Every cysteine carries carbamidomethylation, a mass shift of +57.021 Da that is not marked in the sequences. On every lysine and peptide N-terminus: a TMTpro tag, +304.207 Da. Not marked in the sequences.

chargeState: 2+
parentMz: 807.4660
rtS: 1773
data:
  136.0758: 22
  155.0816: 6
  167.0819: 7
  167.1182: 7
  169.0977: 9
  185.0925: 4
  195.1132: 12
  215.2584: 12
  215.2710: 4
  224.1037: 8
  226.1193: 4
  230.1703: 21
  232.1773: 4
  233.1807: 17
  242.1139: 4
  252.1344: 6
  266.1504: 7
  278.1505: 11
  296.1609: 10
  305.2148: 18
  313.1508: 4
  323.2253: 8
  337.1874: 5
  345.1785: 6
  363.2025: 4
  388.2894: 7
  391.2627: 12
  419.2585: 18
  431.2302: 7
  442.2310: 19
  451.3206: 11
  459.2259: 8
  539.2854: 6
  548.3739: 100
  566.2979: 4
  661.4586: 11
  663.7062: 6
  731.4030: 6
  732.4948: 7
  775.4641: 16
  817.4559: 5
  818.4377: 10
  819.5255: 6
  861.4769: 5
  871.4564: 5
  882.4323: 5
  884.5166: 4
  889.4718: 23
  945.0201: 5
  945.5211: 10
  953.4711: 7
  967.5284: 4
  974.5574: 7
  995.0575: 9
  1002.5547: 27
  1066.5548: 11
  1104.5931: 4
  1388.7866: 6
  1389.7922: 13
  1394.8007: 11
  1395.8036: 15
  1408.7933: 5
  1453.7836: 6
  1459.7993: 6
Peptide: NM[Oxidation]TQSALPK, probability 0.99
Mods: oxidation on M2; Theoretical neutral mass: 1612.9104 Da; Share of listed intensity explained: 44%; Protein match: Obg-like ATPase 1 (OLA1, Q9NTK5); Residues: 286-294; Precursor neutral mass: 1612.917 Da; Specificity: one end was not made by the enzyme
Peak labels:
intact tag: 305.2148
a1: 391.2627
b1: 419.2585
y1: 451.3206
y2: 548.3739
b2: 566.2979
y3: 661.4586
b4-CH4SO: 731.4030
y4: 732.4948
parent-CH4SO²⁺: 775.4641
b5-CH4SO: 818.4377
y5: 819.5255
b5: 882.4323
b6-CH4SO: 889.4718
b6: 953.4711
b7-CH4SO: 1002.5547
b7: 1066.5548

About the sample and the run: Sample origin: Homo sapiens. Conditions of this sample: material: cells; health: childhood B cell precursor acute lymphoblastic leukemia; extract: soluble protein after heat treatment; fraction: 56. Protein cleavage by trypsin. Recorded with HCD fragmentation (instrument: Q Exactive HF).